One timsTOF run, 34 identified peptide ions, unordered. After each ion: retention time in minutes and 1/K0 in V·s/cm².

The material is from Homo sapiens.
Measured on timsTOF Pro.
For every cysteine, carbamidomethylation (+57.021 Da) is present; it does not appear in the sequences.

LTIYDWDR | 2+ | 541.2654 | 60.4 min | 0.886
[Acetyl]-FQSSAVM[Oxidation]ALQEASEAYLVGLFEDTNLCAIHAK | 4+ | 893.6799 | 107.8 min | 1.084
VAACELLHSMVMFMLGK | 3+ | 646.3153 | 107.2 min | 0.850
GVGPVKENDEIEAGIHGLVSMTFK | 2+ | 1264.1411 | 81.1 min | 1.342
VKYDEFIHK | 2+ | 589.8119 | 31.9 min | 0.912
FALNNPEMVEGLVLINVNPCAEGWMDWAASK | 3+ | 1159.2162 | 109.0 min | 1.162
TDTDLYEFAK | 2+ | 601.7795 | 50.9 min | 0.932
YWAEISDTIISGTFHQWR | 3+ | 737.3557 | 87.5 min | 0.983
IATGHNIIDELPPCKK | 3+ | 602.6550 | 43.1 min | 0.881
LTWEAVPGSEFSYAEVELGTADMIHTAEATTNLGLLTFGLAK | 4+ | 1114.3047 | 114.1 min | 1.109
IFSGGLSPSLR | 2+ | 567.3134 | 53.1 min | 0.894
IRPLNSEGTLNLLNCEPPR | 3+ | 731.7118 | 62.1 min | 0.923
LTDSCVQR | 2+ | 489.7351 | 17.2 min | 0.825
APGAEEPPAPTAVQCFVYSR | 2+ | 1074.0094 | 65.7 min | 1.221
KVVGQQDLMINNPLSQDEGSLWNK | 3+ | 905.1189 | 73.9 min | 1.000
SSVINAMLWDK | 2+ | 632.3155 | 67.3 min | 0.930
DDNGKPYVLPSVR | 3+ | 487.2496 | 44.3 min | 0.795
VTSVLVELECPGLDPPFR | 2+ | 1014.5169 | 91.0 min | 1.186
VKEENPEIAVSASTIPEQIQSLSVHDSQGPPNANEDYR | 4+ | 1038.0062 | 71.6 min | 1.174
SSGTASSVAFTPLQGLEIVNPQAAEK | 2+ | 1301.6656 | 88.3 min | 1.348
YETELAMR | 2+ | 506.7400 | 36.0 min | 0.852
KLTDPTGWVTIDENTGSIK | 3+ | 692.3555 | 65.8 min | 0.881
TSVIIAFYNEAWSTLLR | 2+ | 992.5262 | 109.1 min | 1.164
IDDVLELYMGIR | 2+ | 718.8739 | 90.1 min | 1.003
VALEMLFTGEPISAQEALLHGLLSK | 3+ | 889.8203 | 105.1 min | 0.991
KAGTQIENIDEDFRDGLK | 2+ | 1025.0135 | 51.7 min | 1.162
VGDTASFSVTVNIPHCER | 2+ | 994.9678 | 56.2 min | 1.223
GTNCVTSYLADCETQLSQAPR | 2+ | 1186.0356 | 68.5 min | 1.262
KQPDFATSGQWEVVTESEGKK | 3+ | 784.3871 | 48.9 min | 1.004
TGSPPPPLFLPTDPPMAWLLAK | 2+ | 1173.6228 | 107.5 min | 1.286
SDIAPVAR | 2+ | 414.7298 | 24.5 min | 0.760
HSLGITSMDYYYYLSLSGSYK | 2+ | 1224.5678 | 83.9 min | 1.335
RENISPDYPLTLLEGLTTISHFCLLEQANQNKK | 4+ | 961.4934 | 103.5 min | 1.152
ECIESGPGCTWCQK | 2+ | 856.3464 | 38.5 min | 1.055